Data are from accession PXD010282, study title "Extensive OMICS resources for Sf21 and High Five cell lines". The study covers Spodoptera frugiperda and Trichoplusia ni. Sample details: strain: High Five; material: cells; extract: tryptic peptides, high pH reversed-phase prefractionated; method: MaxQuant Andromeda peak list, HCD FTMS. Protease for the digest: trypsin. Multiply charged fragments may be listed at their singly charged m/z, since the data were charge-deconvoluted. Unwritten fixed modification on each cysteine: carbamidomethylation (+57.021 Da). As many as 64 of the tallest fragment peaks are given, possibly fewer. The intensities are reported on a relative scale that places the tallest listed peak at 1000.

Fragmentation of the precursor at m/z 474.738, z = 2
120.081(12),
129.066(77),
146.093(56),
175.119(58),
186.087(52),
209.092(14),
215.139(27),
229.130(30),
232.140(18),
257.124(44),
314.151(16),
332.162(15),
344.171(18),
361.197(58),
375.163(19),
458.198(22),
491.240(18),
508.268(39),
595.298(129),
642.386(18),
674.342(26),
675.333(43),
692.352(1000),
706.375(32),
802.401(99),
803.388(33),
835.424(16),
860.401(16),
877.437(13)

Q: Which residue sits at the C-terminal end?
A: Residue: arginine (R).

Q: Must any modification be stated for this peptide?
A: No modifications to list.

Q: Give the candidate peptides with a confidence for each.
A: AGQPSFWR
Confidence: almost certain

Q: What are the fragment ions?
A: F immonium 120.08 | b2 129.07 | y1 175.12 | GQ internal 186.09 | a3 229.13 | b3 257.12 | PSF-H2O internal 314.15 | PSF internal 332.16 | y2-NH3 344.17 | y2 361.20 | y3-NH3 491.24 | y3 508.27 | y4 595.30 | y5-H2O 674.34 | y5 692.35 | y6-H2O 802.40 | y6-NH3 803.39 | y7-NH3 860.40 | y7 877.44

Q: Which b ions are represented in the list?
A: b2 and b3.

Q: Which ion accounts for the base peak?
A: That's y5 at m/z 692.352, in other words the last 5 residues (PSFWR), charge 1+.